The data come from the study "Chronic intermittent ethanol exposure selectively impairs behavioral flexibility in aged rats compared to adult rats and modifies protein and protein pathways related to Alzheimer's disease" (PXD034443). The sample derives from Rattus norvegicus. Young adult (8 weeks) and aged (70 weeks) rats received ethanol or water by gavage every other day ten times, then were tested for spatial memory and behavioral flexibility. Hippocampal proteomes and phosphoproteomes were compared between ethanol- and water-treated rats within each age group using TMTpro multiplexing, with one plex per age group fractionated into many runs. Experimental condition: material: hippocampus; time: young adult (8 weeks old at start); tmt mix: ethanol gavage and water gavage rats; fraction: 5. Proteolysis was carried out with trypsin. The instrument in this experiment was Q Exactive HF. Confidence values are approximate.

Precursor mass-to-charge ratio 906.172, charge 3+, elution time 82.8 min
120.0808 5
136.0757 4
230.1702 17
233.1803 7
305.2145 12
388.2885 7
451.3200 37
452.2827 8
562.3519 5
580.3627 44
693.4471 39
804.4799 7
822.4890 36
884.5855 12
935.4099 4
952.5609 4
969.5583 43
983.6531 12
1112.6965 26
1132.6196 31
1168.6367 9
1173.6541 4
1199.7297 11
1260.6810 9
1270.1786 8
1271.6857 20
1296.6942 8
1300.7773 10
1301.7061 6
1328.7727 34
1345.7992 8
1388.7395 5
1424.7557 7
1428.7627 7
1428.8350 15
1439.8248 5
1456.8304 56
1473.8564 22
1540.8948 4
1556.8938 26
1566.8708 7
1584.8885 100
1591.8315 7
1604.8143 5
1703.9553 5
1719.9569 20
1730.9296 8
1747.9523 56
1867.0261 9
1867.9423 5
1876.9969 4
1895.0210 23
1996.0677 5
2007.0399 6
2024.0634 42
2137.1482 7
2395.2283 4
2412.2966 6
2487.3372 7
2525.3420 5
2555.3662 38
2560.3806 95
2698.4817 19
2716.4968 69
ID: [+304.2071]-FK[+304.2071]VESEQQYFEIEK[+304.2071] (confident)
Chemical formula: C107[13C]21H197N21[15N]6O36
Calculated mass: 2715.4941 Da
Intensity explained: 71%
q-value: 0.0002
Taxon: Rattus norvegicus
Precursor neutral mass: 2715.494 Da
Stretches of unproven order: none
Peak identities: 120.0808 (Imm-F); 136.0757 (Imm-Y); 305.2145 (whole tag); 451.3200 (y1); 452.2827 (b1); 562.3519 (y2-H2O); 580.3627 (y2); 693.4471 (y3); 804.4799 (y4-H2O); 822.4890 (y4); 884.5855 (b2); 969.5583 (y5); 983.6531 (b3); 1112.6965 (b4); 1132.6196 (y6); 1199.7297 (b5); 1260.6810 (y7); 1300.7773 (a6); 1328.7727 (b6); 1388.7395 (y8); 1428.8350 (a7); 1456.8304 (b7); 1556.8938 (a8); 1566.8708 (b8-H2O); 1584.8885 (b8); 1604.8143 (y10); 1719.9569 (a9); 1730.9296 (b9-NH3); 1747.9523 (b9); 1867.0261 (a10); 1876.9969 (b10-H2O); 1895.0210 (b10); 1996.0677 (a11); 2007.0399 (b11-NH3); 2024.0634 (b11); 2137.1482 (b12); 2716.4968 (p)